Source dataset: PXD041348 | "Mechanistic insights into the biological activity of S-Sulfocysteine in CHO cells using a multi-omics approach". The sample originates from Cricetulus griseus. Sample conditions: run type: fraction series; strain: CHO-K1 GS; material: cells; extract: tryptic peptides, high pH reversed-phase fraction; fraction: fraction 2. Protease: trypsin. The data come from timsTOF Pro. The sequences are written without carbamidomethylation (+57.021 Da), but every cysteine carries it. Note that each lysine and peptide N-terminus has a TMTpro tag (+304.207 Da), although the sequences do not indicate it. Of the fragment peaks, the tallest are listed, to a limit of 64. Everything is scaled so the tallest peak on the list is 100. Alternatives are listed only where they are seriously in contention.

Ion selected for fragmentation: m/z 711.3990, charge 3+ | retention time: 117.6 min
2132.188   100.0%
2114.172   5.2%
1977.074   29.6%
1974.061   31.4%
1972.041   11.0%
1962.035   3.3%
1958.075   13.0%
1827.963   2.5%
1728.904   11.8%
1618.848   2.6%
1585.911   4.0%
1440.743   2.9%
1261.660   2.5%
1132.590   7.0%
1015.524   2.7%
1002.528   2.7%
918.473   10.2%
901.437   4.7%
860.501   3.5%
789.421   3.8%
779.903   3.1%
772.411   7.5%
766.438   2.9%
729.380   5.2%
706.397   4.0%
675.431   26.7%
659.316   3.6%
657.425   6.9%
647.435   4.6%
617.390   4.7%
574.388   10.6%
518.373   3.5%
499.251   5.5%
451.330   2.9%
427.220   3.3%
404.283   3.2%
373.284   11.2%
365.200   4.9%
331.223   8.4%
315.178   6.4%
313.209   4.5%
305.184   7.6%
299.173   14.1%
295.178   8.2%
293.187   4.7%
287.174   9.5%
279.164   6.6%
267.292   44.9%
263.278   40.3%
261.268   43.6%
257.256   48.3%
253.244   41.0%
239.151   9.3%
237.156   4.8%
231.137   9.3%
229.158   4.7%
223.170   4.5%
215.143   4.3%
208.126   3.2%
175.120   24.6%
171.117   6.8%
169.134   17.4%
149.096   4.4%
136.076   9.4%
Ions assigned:
2132.188	precursor
675.431	b4
175.120	y1
1958.075	b15
1728.904	y15
574.388	b3
918.473	y7
331.223	y2
1132.590	y9
657.425	b4-H2O
729.380	y12^2+
901.437	y7-NH3
313.209	y2-H2O
789.421	y6
659.316	y5-NH3
404.283	b1
779.903	y13^2+
1440.743	y12-NH3
1261.660	y10
Candidates:
- VLGTPVETIELTEDRR: 99%
Chemical formula: C86[13C]7H159N23[15N]2O31
Precursor error: -2.7 ppm
Explained intensity: 33%
Bonds covered: 9 of 15
Neutral mass: 2131.175 Da
Stretches of unproven order: L2-G3, P5-V6, T8-I9, L11-D14